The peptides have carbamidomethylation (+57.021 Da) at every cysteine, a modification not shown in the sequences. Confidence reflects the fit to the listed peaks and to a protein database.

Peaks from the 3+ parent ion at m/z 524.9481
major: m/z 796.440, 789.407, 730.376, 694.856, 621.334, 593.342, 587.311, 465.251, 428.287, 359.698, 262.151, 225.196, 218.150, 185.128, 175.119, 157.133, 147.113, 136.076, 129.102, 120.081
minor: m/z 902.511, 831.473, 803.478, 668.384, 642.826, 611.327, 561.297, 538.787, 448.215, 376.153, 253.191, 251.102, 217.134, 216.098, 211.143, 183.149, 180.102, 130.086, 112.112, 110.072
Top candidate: LASQPFPFQRPER
Est. probability: 0.99
Mods: none; Precursor error: +1.0 ppm; Intensity explained: 38%; Taxon: Mus musculus; Observed mass: 1571.822 Da
Marked peaks:
* 587.311 = y9^2+
* 694.856 = y11^2+
* 465.251 = y7^2+
* 157.133 = a2
* 120.081 = Imm-F
* 185.128 = b2
* 175.119 = y1
* 730.376 = y12^2+
* 538.787 = y8^2+
* 642.826 = y10-17^2+
Likely co-fragmented peptide: LM[+15.9949]DLLADSR (2+), giving y2 262.151, b3 376.153, y4 448.215, y5 561.297, y7 789.407

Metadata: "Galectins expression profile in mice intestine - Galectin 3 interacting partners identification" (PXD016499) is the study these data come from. Sample source (organism): Mus musculus. The sample: strain: C57BL/6; material: jejunum enterocytes. Proteolysis: trypsin. Fragmented by HCD.